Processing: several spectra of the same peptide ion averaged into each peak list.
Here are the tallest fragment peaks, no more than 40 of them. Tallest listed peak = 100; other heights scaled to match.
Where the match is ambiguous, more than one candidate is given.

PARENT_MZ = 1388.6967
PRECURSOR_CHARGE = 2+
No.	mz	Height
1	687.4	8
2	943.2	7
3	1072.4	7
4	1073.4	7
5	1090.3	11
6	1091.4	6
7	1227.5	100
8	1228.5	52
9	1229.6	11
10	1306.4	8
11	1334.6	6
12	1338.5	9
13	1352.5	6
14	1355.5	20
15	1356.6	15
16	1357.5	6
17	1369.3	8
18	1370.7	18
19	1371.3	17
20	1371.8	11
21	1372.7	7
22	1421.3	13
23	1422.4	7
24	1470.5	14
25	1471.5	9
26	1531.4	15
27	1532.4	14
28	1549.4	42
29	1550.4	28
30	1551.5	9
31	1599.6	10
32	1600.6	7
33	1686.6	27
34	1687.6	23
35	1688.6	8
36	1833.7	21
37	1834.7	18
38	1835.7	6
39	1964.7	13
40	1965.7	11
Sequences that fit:
1) IQETVQLMFSEDQPGGSLEWLLQK - 90%
Elemental formula: C124H194N30O40S
Monoisotopic mass: 2775.3789 Da
Explained intensity: 81%
Backbone bonds with an ion: 8 of 23
Residues whose order the peaks leave open: I1-L7, P14-E19, W20-K24
Interpreted peaks: 1227.5 (y11+); 1228.5 (y11+ isotope); 1549.4 (b13+); 1550.4 (b13+ isotope); 1686.6 (y15+); 1687.6 (y15+ isotope); 1833.7 (y16+); 1355.5 (y12+); 1834.7 (y16+ isotope); 1531.4 (b13-H2O+); 1356.6 (y12+ isotope); 1470.5 (y13+); 1532.4 (b13-H2O+ isotope); 1964.7 (y17+); 1421.3 (b12+); 1090.3 (b9+); 1965.7 (y17+ isotope); 1599.6 (y14+); 1471.5 (y13+ isotope); 1338.5 (y12-NH3+); 687.4 (y5+); 1306.4 (b11+); 1600.6 (y14+ isotope); 1072.4 (b9-H2O+); 1422.4 (b12+ isotope); 943.2 (b8+); 1091.4 (b9+ isotope)

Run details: This one is from Rattus norvegicus. Fragmentation: CID. Fragment tolerance: 0.5 m/z.